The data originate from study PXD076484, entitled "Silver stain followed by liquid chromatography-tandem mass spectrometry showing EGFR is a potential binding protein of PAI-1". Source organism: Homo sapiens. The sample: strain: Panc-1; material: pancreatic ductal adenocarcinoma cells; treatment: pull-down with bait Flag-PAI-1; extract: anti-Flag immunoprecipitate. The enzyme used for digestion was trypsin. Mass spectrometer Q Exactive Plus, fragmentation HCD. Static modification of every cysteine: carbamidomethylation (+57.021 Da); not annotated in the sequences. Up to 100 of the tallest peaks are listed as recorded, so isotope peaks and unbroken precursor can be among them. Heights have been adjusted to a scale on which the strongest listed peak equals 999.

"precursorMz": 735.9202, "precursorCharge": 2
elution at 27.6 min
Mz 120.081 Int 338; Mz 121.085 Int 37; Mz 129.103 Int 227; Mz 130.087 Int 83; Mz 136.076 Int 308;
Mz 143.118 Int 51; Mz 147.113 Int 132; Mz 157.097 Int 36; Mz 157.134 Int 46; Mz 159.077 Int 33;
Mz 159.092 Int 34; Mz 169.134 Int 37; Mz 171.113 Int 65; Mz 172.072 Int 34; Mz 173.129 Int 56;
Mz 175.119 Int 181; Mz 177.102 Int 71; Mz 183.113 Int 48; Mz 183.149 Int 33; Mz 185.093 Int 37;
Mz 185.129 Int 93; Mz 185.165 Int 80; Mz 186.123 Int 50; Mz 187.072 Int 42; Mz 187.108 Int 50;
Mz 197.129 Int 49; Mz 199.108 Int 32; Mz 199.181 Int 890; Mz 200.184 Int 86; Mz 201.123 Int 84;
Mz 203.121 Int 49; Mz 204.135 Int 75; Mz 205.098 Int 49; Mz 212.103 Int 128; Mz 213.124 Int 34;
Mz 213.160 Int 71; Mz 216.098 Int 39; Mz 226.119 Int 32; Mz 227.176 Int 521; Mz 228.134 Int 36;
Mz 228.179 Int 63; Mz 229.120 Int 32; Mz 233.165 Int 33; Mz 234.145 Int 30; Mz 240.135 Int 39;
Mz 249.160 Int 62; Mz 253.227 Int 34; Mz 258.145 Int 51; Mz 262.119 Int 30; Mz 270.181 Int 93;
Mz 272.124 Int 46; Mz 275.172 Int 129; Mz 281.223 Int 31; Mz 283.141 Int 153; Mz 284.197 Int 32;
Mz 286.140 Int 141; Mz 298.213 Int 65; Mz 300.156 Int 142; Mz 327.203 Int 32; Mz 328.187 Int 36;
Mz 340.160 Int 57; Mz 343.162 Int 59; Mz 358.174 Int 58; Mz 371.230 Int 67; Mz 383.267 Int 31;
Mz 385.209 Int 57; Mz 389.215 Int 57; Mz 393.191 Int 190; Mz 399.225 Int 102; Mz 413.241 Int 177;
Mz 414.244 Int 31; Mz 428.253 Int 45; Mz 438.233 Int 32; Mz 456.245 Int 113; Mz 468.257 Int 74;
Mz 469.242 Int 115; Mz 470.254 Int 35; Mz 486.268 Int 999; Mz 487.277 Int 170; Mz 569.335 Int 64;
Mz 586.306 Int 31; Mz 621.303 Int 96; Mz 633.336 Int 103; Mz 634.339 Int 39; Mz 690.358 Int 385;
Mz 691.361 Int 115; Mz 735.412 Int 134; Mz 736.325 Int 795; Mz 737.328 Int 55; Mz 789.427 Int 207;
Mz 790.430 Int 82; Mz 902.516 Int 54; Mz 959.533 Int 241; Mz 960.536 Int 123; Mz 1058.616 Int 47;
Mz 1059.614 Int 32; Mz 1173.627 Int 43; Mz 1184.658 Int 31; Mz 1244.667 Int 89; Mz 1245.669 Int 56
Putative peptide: LIADVGLVGFPNAGK
How sure: 99%
Mods: none; Chemical formula: C68H111N17O19; Theoretical neutral mass: 1469.8242 Da; Bond coverage: 13 of 14; Organism: Homo sapiens; Precursor neutral mass: 1469.826 Da; Order taken from the database: none
Fragment assignments:
* 147.113 = y_1
* 204.135 = y_2
* 275.172 = y_3
* 389.215 = y_4
* 486.268 = y_5
* 633.336 = y_6
* 690.358 = y_7
* 789.427 = y_8
* 902.516 = y_9
* 959.533 = y_10
* 1173.627 = y_12
* 1244.667 = y_13
* 227.176 = b_2
* 298.213 = b_3
* 413.241 = b_4
* 569.335 = b_6
* 129.103 = y_1-H2O
* 130.087 = y_1-NH3
* 186.123 = y_2-H2O
* 187.108 = y_2-NH3
* 258.145 = y_3-NH3
* 469.242 = y_5-NH3
* 199.181 = a_2
* 143.118 = internal GL-CO
* 157.097 = internal VG
* 157.134 = internal IA-CO
* 159.077 = internal AD-CO
* 171.113 = internal GL
* 177.102 = internal GF-CO
* 185.129 = internal IA
* 185.165 = internal LV-CO
* 187.072 = internal AD
* 205.098 = internal GF
* 212.103 = internal PN
* 213.160 = internal LV
* 270.181 = internal VGL
* 272.124 = internal DVG
* 283.141 = internal PNA
* 286.140 = internal ADV
* 300.156 = internal IAD
* 327.203 = internal GLVG
* 340.160 = internal PNAG
* 343.162 = internal ADVG
* 385.209 = internal DVGL
* 399.225 = internal IADV
* 120.081 = imm F
* 121.085 = imm F 13C
* 200.184 = a_2 13C
* 228.179 = b_2 13C
* 414.244 = b_4 13C
* 634.339 = y_6 13C
* 691.361 = y_7 13C
* 790.430 = y_8 13C
* 960.536 = y_10 13C
* 1245.669 = y_13 13C